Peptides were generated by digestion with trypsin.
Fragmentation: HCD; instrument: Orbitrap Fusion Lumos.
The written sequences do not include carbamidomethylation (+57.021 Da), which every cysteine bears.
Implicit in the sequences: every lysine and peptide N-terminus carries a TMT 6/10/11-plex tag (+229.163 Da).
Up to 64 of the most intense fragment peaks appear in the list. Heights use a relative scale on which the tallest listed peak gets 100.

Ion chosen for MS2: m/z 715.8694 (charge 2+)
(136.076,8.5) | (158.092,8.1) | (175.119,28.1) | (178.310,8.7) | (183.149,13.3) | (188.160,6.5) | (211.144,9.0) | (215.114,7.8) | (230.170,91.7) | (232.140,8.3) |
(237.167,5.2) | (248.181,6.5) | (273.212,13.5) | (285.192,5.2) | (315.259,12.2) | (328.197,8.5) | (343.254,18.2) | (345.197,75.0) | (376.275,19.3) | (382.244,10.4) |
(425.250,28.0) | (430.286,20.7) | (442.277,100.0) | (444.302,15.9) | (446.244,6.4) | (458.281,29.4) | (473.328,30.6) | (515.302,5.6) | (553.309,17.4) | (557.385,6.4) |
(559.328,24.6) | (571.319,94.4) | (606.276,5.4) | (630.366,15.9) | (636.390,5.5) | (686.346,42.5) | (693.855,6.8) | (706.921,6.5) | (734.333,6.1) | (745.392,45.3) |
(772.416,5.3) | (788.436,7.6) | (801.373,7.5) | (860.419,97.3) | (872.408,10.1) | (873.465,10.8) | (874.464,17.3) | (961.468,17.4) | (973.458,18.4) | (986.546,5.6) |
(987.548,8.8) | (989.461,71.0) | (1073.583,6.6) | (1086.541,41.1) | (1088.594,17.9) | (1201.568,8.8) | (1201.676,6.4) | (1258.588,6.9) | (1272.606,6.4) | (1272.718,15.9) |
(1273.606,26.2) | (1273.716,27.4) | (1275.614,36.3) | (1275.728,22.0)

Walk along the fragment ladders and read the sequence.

Precursor at m/z 715.8694 and 2+, hence neutral mass 1429.724 Da.

In the y series, reading runs from the C-terminus and begins at water plus a proton (19.018):
y1 175.119: +156.101 = R
y2 232.140: +57.021 = G
y4 442.277: +210.137 = a gap consistent with L/I + P
y5 571.319: +129.042 = E
y6 686.346: +115.027 = D
y7 801.373: +115.027 = D
y8 872.408: +71.035 = A
y9 973.458: +101.050 = T
y10 1086.541: +113.083 = L/I
Remainder from the last y ion to MH+: 344.19 = D with the terminal +229.16

Beginning at a proton (1.007), read the b ions from the N-terminus:
b1 345.197: +344.190 = D with the terminal +229.16
b2 458.281: +113.084 = L/I
b3 559.328: +101.047 = T
b4 630.366: +71.038 = A
b5 745.392: +115.026 = D
b6 860.419: +115.027 = D
b7 989.461: +129.042 = E

That gives DLTADDE<210.137>GR; these steps do not settle the rest. Any L could be I.

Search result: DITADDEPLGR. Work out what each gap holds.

210.137 Da is PL, whose residues add up to 210.137.
Calculated mass 1429.725 Da; observed 1429.724 Da.

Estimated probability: 99%
Annotated peaks:
ion	m/z
y1-NH3	158.09
y1	175.12
internal PL-CO	183.15
internal PL	211.14
y2-NH3	215.11
cleaved tag	230.17
y2	232.14
y3-NH3	328.20
b1	345.20
y4-NH3	425.25
a2	430.29
y4	442.28
b2	458.28
y5-H2O	553.31
b3	559.33
y5	571.32
b4	630.37
y6	686.35
b5	745.39
y7	801.37
b6	860.42
y8	872.41
a7	961.47
y9	973.46
b7	989.46
y10	1086.54